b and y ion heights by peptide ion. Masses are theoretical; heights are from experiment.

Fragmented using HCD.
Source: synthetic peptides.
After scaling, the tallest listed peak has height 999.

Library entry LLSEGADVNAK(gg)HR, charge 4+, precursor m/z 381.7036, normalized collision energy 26
175.119	70	y(1)+
227.175	120	b(2)+
277.662	20	y(3)++
280.160	20	y(6)+++
312.178	160	y(2)+
313.180	100	y(4)++
314.207	50	b(3)+
318.502	20	y(7)+++
342.181	20	y(8)+++
361.188	10	y(9)+++
370.202	460	y(5)++
419.736	410	y(6)++
443.250	30	b(4)+
477.249	999	y(7)++
500.271	120	b(5)+
512.768	130	y(8)++
541.279	320	y(9)++
554.316	160	y(3)+
571.309	20	b(6)+
605.800	50	y(10)++
625.353	160	y(4)+
649.316	80	y(11)++
686.336	20	b(7)+
739.396	230	y(5)+
838.464	20	y(6)+

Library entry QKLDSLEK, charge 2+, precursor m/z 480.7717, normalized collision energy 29
147.113	505	y(1)+
257.161	21	b(2)+
276.155	200	y(2)+
389.239	42	y(3)+
416.742	137	y(7)++
476.271	400	y(4)+
591.298	400	y(5)+
704.383	999	y(6)+
814.430	32	b(7)+
832.477	74	y(7)+

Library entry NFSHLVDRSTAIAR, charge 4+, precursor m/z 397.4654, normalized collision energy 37
175.119	539	y(1)+
246.156	799	y(2)+
359.240	340	y(3)+
387.733	300	y(7)++
413.570	240	y(11)+++
430.277	110	y(4)+
442.581	100	y(12)+++
445.246	240	y(8)++
494.780	519	y(9)++
531.325	20	y(5)+
551.322	999	y(10)++
618.357	180	y(6)+
619.852	70	y(11)++
663.368	60	y(12)++

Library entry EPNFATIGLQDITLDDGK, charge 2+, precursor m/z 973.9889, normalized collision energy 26
147.113	20	y(1)+
204.134	90	y(2)+
227.103	20	b(2)+
319.161	90	y(3)+
341.146	40	b(3)+
434.188	170	y(4)+
488.214	70	b(4)+
547.272	120	y(5)+
559.251	110	b(5)+
644.343	10	y(12)++
648.320	250	y(6)+
660.299	80	b(6)+
694.867	10	y(13)++
730.386	10	y(14)++
761.404	70	y(7)+
773.383	90	b(7)+
803.920	20	y(15)++
830.404	30	b(8)+
860.941	30	y(16)++
876.431	130	y(8)+
909.468	40	y(17)++
943.488	40	b(9)+
1004.490	190	y(9)+
1071.547	20	b(10)+
1117.573	110	y(10)+
1174.595	999	y(11)+
1186.574	10	b(11)+
1287.679	260	y(12)+
1299.658	20	b(12)+
1388.727	280	y(13)+
1400.706	10	b(13)+
1459.764	140	y(14)+
1606.832	20	y(15)+

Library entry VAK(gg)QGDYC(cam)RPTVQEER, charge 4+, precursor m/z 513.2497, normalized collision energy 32
171.113	160	b(2)+
175.119	140	y(1)+
281.135	20	y(4)++
304.162	300	y(2)+
357.182	20	b(6)++
413.251	130	b(3)+
429.719	10	y(7)++
433.204	270	y(3)+
507.770	100	y(8)++
561.263	420	y(4)+
587.785	579	y(9)++
596.780	40	b(9)++
625.960	20	b(15)+++
627.295	180	y(14)+++
645.306	60	b(10)++
650.974	90	y(15)+++
660.331	90	y(5)+
669.317	749	y(10)++
695.830	70	b(11)++
713.358	40	b(6)+
726.830	220	y(11)++
745.364	30	b(12)++
755.341	999	y(12)++
761.379	20	y(6)+
819.370	719	y(13)++
858.432	110	y(7)+

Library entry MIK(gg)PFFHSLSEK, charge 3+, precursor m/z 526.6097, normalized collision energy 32
147.113	460	y(1)+
245.132	380	b(2)+
276.155	60	y(2)+
350.685	220	y(6)++
363.187	260	y(3)+
476.271	190	y(4)+
487.270	370	b(3)+
497.753	60	y(8)++
508.263	60	b(7)++
546.280	949	y(9)++
563.304	420	y(5)+
667.349	999	y(10)++
700.362	380	y(6)+
723.891	100	y(11)++
847.431	330	y(7)+
994.499	200	y(8)+
1091.552	829	y(9)+

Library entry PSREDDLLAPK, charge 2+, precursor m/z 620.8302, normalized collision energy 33
147.113	200	y(1)+
185.092	30	b(2)+
244.166	999	y(2)+
315.203	180	y(3)+
341.193	20	b(3)+
350.648	70	b(6)++
407.190	60	b(7)++
428.287	10	y(4)+
463.733	40	b(8)++
499.251	20	b(9)++
541.371	40	y(5)+
585.263	70	b(5)+
700.290	240	b(6)+
813.374	220	b(7)+
926.458	290	b(8)+
997.495	669	b(9)+

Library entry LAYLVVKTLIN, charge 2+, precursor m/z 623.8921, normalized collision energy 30
133.061	563	y(1)+
185.128	384	b(2)+
246.145	230	y(2)+
348.192	999	b(3)+
460.277	51	y(4)+
461.276	282	b(4)+
560.344	128	b(5)+
588.372	333	y(5)+
659.413	51	b(6)+
687.440	640	y(6)+
787.508	282	b(7)+
888.555	154	b(8)+
899.592	230	y(8)+
1001.639	154	b(9)+
1062.656	51	y(9)+
1114.723	51	b(10)+
1133.693	51	y(10)+